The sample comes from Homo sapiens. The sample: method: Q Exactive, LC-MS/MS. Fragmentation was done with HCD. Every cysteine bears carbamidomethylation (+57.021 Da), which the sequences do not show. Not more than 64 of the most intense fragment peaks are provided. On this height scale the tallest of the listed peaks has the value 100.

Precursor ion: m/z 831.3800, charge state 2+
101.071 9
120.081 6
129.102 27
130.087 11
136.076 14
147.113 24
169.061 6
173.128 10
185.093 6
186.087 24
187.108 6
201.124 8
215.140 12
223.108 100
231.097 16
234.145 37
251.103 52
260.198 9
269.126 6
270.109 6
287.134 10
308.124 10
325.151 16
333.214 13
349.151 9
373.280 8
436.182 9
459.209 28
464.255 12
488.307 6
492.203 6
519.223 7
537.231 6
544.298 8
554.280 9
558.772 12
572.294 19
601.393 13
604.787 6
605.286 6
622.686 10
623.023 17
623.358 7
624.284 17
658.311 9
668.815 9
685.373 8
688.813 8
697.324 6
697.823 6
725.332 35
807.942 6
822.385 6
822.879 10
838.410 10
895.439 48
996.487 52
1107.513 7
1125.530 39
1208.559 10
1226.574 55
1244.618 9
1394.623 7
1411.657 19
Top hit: SYGQTETGLTCMVSK (secure)
Modified residues: only the fixed ones | Calculated monoisotopic mass: 1660.7437 Da | Precursor mass error: +1.1 ppm | Matched intensity: 74%
Identified fragments: 101.071 (imm. Q) | 129.102 (y1-18) | 130.087 (y1-17) | 136.076 (imm. Y) | 147.113 (y1) | 186.087 (internal GQ) | 187.108 (internal VS) | 215.140 (internal LT) | 223.108 (a2) | 231.097 (internal TE) | 234.145 (y2) | 251.103 (b2) | 269.126 (internal GQT-18) | 287.134 (internal GQT) | 308.124 (b3) | 333.214 (y3) | 349.151 (internal YGQ) | 436.182 (b4) | 464.255 (y4) | 519.223 (b5-18) | 537.231 (b5) | 604.787 (y11-18^2) | 605.286 (y11-18^2 iso1) | 624.284 (y5) | 668.815 (y12-18^2) | 697.324 (y13-18^2) | 697.823 (y13-17^2) | 725.332 (y6) | 838.410 (y7) | 895.439 (y8) | 996.487 (y9) | 1107.513 (y10-18) | 1125.530 (y10) | 1208.559 (y11-18) | 1226.574 (y11) | 1394.623 (y13-17) | 1411.657 (y13)